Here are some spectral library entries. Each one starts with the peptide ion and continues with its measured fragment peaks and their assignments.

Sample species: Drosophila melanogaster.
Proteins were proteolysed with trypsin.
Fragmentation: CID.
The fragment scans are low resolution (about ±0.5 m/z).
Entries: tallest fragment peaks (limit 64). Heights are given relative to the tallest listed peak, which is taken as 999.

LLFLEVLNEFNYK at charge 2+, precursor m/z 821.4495
310.3 68 y2
329.3 82
374.4 96 b3
424.4 296 y3
437.4 66
487.3 139 b4
550.6 68
571.3 370 y4
572.4 194
584.5 95
598.6 128 b5-H2O
602.5 125
616.5 105 b5
668.5 73
686.5 68
697.6 85 b6-H2O
699.7 106
700.6 325 y5
708.2 149
709.1 197
715.4 477 b6
733.1 79
737.1 77
755.3 105
763.7 169
764.5 77
779.2 131
784.0 80
797.4 277 y6-NH3
798.9 91
799.6 67
805.1 84
814.4 999 y6
815.6 216 y6 isotope
855.2 113
866.6 80
870.1 91
879.4 92
925.8 70 b8-NH3
926.8 130
927.6 557 y7
928.8 450
942.1 104
948.3 133
966.1 151
970.8 93
984.9 137
988.3 127
1026.6 372 y8
1027.6 123 y8 isotope
1029.3 69
1071.8 233 b9
1072.9 110 b9 isotope
1074.2 82
1155.7 445 y9
1156.8 220 y9 isotope
1164.7 67
1218.9 370 b10
1219.9 84 b10 isotope
1268.9 160 y10
1269.8 85 y10 isotope
1333.0 135
1398.9 75 y11-NH3
1415.9 95 y11
How sure: confident, 99%